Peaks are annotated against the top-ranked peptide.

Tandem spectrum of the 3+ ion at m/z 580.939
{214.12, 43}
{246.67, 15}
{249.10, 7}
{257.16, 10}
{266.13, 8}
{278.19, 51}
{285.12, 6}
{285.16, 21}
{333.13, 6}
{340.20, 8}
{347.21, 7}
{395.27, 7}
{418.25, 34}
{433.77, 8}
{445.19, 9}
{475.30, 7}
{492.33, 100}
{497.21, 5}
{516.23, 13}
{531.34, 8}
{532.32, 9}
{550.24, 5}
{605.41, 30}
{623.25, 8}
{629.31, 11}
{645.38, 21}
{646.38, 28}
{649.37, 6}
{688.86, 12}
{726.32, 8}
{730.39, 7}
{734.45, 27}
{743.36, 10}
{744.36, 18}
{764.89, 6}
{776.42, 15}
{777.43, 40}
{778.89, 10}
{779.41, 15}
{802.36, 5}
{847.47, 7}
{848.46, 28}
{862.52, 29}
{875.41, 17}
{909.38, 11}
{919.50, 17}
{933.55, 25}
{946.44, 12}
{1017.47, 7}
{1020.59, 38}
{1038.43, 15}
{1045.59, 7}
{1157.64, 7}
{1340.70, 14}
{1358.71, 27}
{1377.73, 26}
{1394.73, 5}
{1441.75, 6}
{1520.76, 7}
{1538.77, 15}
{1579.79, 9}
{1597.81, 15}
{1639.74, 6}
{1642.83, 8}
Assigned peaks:
- 246.67: y4++
- 285.12: b3-H3PO4+
- 395.27: y3+
- 475.30: y4-NH3+
- 492.33: y4+
- 605.41: y5+
- 623.25: b7-H3PO4+
- 730.39: y14++
- 734.45: y6+
- 764.89: y15-H3PO4++
- 862.52: y7+
- 909.38: b10-H3PO4+
- 933.55: y8+
- 1020.59: y9+
- 1038.43: b11-H3PO4+
- 1157.64: y10+
- 1340.70: y13-H2O+
- 1358.71: y13+
- 1441.75: y14-H2O+
Best hit: NS[Phospho]TGSGHSAQELPTIR[Label:13C(6)] [85%]; or NST[Phospho]GSGHSAQELPTIR[Label:13C(6)] [5%]; or NSTGS[Phospho]GHSAQELPTIR[Label:13C(6)] [5%]
Too few site-determining ions to place the modification firmly.
Modified residues: phosphorylation on S2 and a heavy SILAC label on R16
Molecular formula: C61[13C]6H112N23O29P
Share of listed intensity explained: 38%
Measured neutral mass: 1739.795 Da
Stretches of unproven order: N1-S2, G4-G6, T14-R16

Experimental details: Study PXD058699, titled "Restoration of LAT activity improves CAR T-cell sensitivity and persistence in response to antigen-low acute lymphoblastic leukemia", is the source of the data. The sample under study is from Homo sapiens. Enzymatic digestion was performed using trypsin. The measurements were made on Q Exactive HF-X. Processing: isotope clusters collapsed and converted to charge 1; other peaks left as measured.